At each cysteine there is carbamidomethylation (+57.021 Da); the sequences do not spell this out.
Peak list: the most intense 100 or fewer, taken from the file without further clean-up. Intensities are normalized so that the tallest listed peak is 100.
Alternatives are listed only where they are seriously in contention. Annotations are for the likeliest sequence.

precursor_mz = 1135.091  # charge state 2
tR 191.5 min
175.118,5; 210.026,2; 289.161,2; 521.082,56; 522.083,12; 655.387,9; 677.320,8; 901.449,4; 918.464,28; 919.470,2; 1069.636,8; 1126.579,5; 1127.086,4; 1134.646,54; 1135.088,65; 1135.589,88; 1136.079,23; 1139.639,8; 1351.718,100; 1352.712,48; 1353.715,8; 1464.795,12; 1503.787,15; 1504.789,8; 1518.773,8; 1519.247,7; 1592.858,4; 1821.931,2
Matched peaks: y1 +R = 175.118, y2 +N = 289.161, y6 = 655.387, y10 = 1139.639, y12 +PD = 1351.718, y13 +I = 1464.795, y14 +Q = 1592.858, y16 +ND = 1821.931, b6 = 677.320, b8 +QI = 918.464, precursor-NH3 2+ = 1126.579, precursor 2+ = 1135.088, b8 M+1 = 919.470, precursor-NH3 2+ M+1 = 1127.086, precursor 2+ M+1 = 1135.589, y12 M+1 = 1352.712, y12 M+2 = 1353.715
Proposed sequence: TKFANDQIPDLEELGPLVNR, probable, 90%
Modifications: none
Chemical formula: C100H161N27O33
Theoretical neutral mass: 2268.1750 Da
Share of listed intensity explained: 67%
Bond coverage: 8 of 19
Protein: Glutamate synthase [NADPH] large chain (gltB, Q88CV4)
Protein positions: 259-278
Residues the ladder does not order: T1-A4, N5-D6, P9-D10, L11-L14, G15-V18

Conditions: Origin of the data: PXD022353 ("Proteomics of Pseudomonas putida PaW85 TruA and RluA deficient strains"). The sample was prepared from Pseudomonas putida KT2440. Sample conditions: strain: PaW85 (KT2440 isogenic); material: whole cells; genotype: rluA deletion; medium: M9 glucose + casamino acids; time: mid-log phase. For digestion, trypsin was used. Recorded on LTQ Orbitrap XL.